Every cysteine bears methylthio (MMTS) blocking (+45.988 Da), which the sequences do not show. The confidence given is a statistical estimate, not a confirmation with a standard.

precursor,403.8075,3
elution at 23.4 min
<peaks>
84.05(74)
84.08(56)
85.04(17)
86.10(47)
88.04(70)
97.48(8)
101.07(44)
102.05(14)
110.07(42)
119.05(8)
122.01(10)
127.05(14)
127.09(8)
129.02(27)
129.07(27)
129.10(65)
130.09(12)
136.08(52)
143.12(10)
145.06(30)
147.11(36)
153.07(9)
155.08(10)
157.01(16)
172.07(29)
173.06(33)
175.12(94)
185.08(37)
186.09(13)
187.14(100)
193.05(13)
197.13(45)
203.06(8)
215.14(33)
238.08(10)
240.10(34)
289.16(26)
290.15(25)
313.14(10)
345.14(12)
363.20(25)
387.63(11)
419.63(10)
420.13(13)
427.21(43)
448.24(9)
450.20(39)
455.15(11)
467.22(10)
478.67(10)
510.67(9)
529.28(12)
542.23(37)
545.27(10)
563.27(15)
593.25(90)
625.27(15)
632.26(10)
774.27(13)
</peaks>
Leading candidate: DGQACM(+15.99)DHDR - confident
Modified residues: oxidation on M6 | Error: -0.2 ppm | Backbone bonds with an ion: 8 of 9 | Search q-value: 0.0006 | Protein: Leucine--tRNA ligase, cytoplasmic (CDC60, P26637) | Location: 258-267 | Taxon: Saccharomyces cerevisiae | Measured neutral mass: 1208.401 Da
Fragment matches: 84.05 Q-NH3 immonium, 88.04 a(1), 101.07 Q immonium, 110.07 H immonium, 145.06 a(2), 173.06 b(2), 175.12 y(1), 290.15 y(2), 313.14 y(5)-CH4SO 2+, 345.14 y(5) 2+, 387.63 y(6)-CH4SO 2+, 419.63 y(6) 2+, 427.21 y(3), 455.15 y(7) 2+, 510.67 y(8)-NH3 2+, 542.23 y(4), 625.27 y(5)-CH4SO, 774.27 y(6)-CH4SO

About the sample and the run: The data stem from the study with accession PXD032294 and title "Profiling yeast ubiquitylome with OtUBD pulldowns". Species sampled: Saccharomyces cerevisiae. Recorded for this sample: material: whole cell lysate, affinity pulldown eluate; medium: YPD; time: mid-exponential phase. For digestion, trypsin was used. These spectra were measured on Q Exactive.